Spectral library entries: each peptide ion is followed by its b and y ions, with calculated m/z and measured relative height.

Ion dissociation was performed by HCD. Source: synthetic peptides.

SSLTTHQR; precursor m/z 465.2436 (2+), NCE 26
175.071, 200 <b2>
175.119, 160 <y1>
271.146, 100 <y4^2+>
288.155, 70 <b3>
303.178, 170 <y2>
321.670, 260 <y5^2+>
378.212, 470 <y6^2+>
389.203, 70 <b4>
421.728, 270 <y7^2+>
440.236, 240 <y3>
541.284, 560 <y4>
627.310, 20 <b6>
642.332, 1000 <y5>
755.416, 300 <y6>

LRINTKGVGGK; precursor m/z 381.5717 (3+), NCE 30
147.113, 260 <y1>
204.134, 160 <y2>
261.156, 620 <y3>
270.192, 190 <b2>
360.224, 120 <y4>
392.245, 110 <b7^2+>
417.246, 1000 <y5>
441.780, 70 <b8^2+>
497.319, 330 <b4>
498.801, 50 <b10^2+>
545.341, 70 <y6>
598.367, 340 <b5>
726.462, 50 <b6>
783.484, 90 <b7>

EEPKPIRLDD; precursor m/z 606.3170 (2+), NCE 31
249.072, 10 <y2>
259.092, 100 <b2>
364.701, 30 <y6^2+>
428.748, 50 <y7^2+>
477.274, 560 <y8^2+>
518.257, 20 <y4>
539.798, 50 <b9^2+>
631.341, 20 <y5>
728.394, 1000 <y6>
856.489, 60 <y7>
953.541, 240 <y8>

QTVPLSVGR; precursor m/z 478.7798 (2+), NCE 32
175.119, 30 <y1>
230.114, 90 <b2>
232.140, 20 <y2>
314.692, 230 <y6^2+>
329.182, 30 <b3>
331.209, 20 <y3>
418.241, 180 <y4>
531.325, 100 <y5>
628.378, 1000 <y6>
727.446, 170 <y7>
828.494, 40 <y8>

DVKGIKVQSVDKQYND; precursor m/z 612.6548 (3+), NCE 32
134.045, 290 <y1>
215.103, 350 <b2>
248.088, 570 <y2>
370.737, 120 <b7^2+>
400.219, 180 <b4>
411.151, 150 <y3>
513.303, 320 <b5>
527.816, 170 <b10^2+>
585.330, 260 <b11^2+>
641.398, 100 <b6>
649.377, 170 <b12^2+>
662.331, 190 <y11^2+>
667.305, 210 <y5>
713.407, 320 <b13^2+>
718.873, 140 <y12^2+>
747.383, 1000 <y13^2+>
782.332, 410 <y6>
811.431, 810 <y14^2+>
968.432, 430 <y8>

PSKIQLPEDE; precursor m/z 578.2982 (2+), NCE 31
148.060, 200 <y1>
185.092, 40 <b2>
263.087, 310 <y2>
313.187, 230 <b3>
334.211, 20 <b6^2+>
382.737, 50 <b7^2+>
392.130, 40 <y3>
426.271, 170 <b4>
447.258, 100 <b8^2+>
489.183, 1000 <y4>
504.772, 360 <b9^2+>
554.330, 220 <b5>
602.267, 210 <y5>
667.414, 680 <b6>
730.325, 20 <y6>
764.466, 30 <b7>
893.509, 130 <b8>
971.504, 40 <y8>
1008.536, 60 <b9>
1058.536, 80 <y9>

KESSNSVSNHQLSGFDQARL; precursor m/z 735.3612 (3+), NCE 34
132.102, 151 <y1>
258.145, 121 <b2>
467.217, 61 <b9^2+>
487.299, 455 <y4>
535.747, 227 <b10^2+>
599.776, 258 <b11^2+>
602.326, 121 <y5>
636.328, 121 <y11^2+>
656.318, 76 <b12^2+>
693.350, 91 <y12^2+>
736.866, 61 <y13^2+>
749.394, 91 <y6>
806.416, 333 <y7>
819.384, 76 <b8>
829.916, 91 <y15^2+>
893.448, 1000 <y8>
930.453, 76 <y17^2+>
933.427, 273 <b9>
973.969, 121 <y18^2+>
1006.532, 818 <y9>
1038.491, 61 <y19^2+>
1070.486, 121 <b10>
1134.590, 288 <y10>
1271.649, 106 <y11>

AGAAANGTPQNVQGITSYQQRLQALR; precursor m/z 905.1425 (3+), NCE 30
129.066, 30 <b2>
136.074, 20 <immonium Y>
175.119, 40 <y1>
200.103, 140 <b3>
271.140, 140 <b4>
342.177, 80 <b5>
456.220, 20 <b6>
614.289, 30 <b8>
631.852, 10 <y10^2+>
682.376, 30 <y11^2+>
738.918, 10 <y12^2+>
767.428, 70 <y13^2+>
831.458, 90 <y14^2+>
880.992, 50 <y15^2+>
938.013, 70 <y16^2+>
1002.043, 40 <y17^2+>
1050.569, 1000 <y18^2+>
1101.093, 80 <y19^2+>
1129.604, 230 <y20^2+>
1186.625, 230 <y21^2+>
1222.144, 90 <y22^2+>
1257.662, 20 <y23^2+>

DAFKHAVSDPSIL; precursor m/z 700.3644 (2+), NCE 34
132.102, 131 <y1>
187.071, 182 <b2>
245.186, 535 <y2>
332.218, 40 <y3>
334.140, 81 <b3>
335.669, 51 <b6^2+>
385.203, 91 <b7^2+>
428.719, 151 <b8^2+>
429.271, 455 <y4>
462.235, 40 <b4>
486.233, 1000 <b9^2+>
533.798, 40 <y10^2+>
534.759, 202 <b10^2+>
544.298, 20 <y5>
578.275, 697 <b11^2+>
599.294, 151 <b5>
634.817, 61 <b12^2+>
670.331, 565 <b6>
769.399, 667 <b7>
856.431, 293 <b8>
938.494, 20 <y9>
971.458, 889 <b9>
1066.589, 10 <y10>
1068.511, 30 <b10>
1155.543, 283 <b11>
1268.627, 10 <b12>

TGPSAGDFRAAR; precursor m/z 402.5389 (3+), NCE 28
159.076, 120 <b2>
175.119, 30 <y1>
256.129, 10 <b3>
310.685, 990 <y5^2+>
317.193, 20 <y3>
368.198, 10 <y6^2+>
396.709, 100 <y7^2+>
432.228, 280 <y8^2+>
475.744, 1000 <y9^2+>
480.730, 60 <b10^2+>
524.270, 690 <y10^2+>
552.781, 380 <y11^2+>
620.363, 20 <y5>

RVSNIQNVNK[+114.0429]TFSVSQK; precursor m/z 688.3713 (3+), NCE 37
147.113, 250 <y1>
256.177, 40 <b2>
275.171, 90 <y2>
285.672, 60 <b5^2+>
343.209, 50 <b3>
349.701, 40 <b6^2+>
362.203, 480 <y3>
406.722, 70 <b7^2+>
456.257, 80 <b8^2+>
457.252, 1000 <b4>
461.272, 140 <y4>
519.783, 40 <y8^2+>
548.304, 310 <y5>
570.336, 690 <b5>
695.372, 360 <y6>
698.394, 590 <b6>
796.420, 530 <y7>
812.437, 780 <b7>
911.506, 220 <b8>
1025.549, 330 <b9>
1038.558, 150 <y8>
1152.601, 140 <y9>

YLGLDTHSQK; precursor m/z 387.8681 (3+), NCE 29
147.113, 300 <y1>
250.135, 67 <y4^2+>
275.171, 67 <y2>
277.155, 100 <b2>
300.659, 233 <y5^2+>
334.176, 33 <b3>
358.172, 267 <y6^2+>
362.203, 400 <y3>
414.714, 200 <y7^2+>
443.225, 567 <y8^2+>
499.262, 267 <y4>
499.767, 133 <y9^2+>
600.310, 433 <y5>
715.337, 1000 <y6>
828.421, 100 <y7>
885.442, 300 <y8>

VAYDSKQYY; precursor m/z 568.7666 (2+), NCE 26
171.113, 620 <b2>
182.081, 370 <y1>
334.176, 70 <b3>
345.145, 120 <y2>
396.698, 20 <b7^2+>
449.203, 50 <b4>
473.203, 40 <y3>
478.230, 20 <b8^2+>
483.714, 290 <y7^2+>
519.232, 30 <y8^2+>
601.298, 60 <y4>
664.330, 70 <b6>
688.330, 270 <y5>
792.389, 220 <b7>
803.357, 440 <y6>
955.452, 220 <b8>
966.420, 1000 <y7>
1037.457, 390 <y8>